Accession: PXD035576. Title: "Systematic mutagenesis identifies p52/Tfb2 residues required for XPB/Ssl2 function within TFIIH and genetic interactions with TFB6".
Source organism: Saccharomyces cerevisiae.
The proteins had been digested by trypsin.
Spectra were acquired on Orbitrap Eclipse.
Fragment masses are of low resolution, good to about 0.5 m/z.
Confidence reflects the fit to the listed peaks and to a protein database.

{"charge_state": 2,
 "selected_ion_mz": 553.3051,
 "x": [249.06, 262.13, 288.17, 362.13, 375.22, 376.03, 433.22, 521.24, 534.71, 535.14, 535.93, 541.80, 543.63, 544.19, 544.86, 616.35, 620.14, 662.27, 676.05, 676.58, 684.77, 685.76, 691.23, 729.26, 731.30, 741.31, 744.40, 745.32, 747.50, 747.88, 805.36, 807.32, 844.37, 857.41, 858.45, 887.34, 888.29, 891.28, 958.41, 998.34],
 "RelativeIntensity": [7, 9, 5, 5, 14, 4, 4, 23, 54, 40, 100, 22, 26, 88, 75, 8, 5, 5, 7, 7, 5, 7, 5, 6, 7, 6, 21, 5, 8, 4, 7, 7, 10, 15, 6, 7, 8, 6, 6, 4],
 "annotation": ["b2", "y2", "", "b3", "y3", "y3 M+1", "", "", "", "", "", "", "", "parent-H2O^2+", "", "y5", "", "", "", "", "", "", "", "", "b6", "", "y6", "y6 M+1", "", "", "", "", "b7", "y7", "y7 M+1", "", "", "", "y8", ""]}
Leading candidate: M[+15.9949]TLQQIISR
Estimated probability: 99%
Modified residues: oxidation on M1
Monoisotopic mass: 1104.5961 Da
Mass error: -0.4 ppm
Protein match: General transcription and DNA repair factor IIH subunit TFB1 (TFB1, P32776)
Organism: Saccharomyces cerevisiae
Residues the ladder does not order: Q5-I6, S8-R9